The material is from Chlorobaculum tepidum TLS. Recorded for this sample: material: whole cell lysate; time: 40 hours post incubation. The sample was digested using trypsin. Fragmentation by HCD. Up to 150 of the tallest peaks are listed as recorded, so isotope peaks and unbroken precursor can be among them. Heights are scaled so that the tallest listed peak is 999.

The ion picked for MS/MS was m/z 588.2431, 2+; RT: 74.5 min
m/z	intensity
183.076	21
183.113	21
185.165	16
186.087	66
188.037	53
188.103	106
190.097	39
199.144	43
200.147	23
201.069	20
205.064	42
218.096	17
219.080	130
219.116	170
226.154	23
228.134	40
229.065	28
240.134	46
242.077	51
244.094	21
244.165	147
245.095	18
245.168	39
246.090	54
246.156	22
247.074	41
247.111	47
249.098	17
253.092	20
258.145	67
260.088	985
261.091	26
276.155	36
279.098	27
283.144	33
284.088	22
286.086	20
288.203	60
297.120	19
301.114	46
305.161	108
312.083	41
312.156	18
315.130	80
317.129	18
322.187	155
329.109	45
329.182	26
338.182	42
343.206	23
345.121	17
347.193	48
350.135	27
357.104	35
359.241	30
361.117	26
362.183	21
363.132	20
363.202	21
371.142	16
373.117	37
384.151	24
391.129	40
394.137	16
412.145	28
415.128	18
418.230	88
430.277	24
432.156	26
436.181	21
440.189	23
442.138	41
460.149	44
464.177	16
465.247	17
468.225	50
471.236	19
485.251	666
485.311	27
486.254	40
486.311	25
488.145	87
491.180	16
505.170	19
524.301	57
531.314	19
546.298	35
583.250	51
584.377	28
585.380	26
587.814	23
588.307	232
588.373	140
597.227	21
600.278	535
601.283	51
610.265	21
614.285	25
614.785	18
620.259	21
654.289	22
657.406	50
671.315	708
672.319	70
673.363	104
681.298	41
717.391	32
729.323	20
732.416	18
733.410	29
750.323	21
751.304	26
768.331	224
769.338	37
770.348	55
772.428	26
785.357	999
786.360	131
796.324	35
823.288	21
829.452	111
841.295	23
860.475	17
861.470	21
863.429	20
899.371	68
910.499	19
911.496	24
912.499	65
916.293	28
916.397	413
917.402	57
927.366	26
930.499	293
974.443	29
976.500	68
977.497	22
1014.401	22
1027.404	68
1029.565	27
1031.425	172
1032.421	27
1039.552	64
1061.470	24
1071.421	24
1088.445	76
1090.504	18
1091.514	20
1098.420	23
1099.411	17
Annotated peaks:
ion	m/z
y2	322.187
y3	485.251
y4	600.278
y5	671.315
y6	785.357
y7	916.397
y8	1031.425
y9	1088.445
b3	260.088
b4	391.129
b5	505.170
y2-NH3	305.161
y3-NH3	468.225
y4-NH3	583.250
y5-NH3	654.289
y6-NH3	768.331
y7-NH3	899.371
y8-NH3	1014.401
y9-NH3	1071.421
b3-H2O	242.077
b4-H2O	373.117
b5-NH3	488.145
a4	363.132
internal NA	186.087
internal MN-CO	218.096
internal DM-CO	219.080
internal MN	246.090
internal DM	247.074
internal DY	279.098
internal NAD	301.114
internal MNA	317.129
internal ADY	350.135
internal DMN	361.117
internal DMNA	432.156
internal NADY	464.177
b3 iso1	261.091
y3 iso1	486.254
y4 iso1	601.283
y5 iso1	672.319
y6-NH3 iso1	769.338
y6 iso1	786.360
y7 iso1	917.402
y8 iso1	1032.421
Match: SGDMNADYFR
Assignment confidence: confident
Next best: none
PTMs: none | Chemical formula: C49H70N14O18S | Calculated mass: 1174.4713 Da | Protein: NmrA-like domain-containing protein (CT1084, Q8KDG6) | Position in protein: 262-271 | Taxon: Chlorobaculum tepidum | Precursor neutral mass: 1174.472 Da | Order not shown by the fragments: F9-R10
Likely also present: M[+15.9949]VTGDNLAIAR, charge 2, m/z 588.80; its peaks: y2 246.156, b2 247.111, y3 359.241, y4 430.277, y6 657.406, y7 772.428, y8 829.452, y9 930.499, y10 1029.565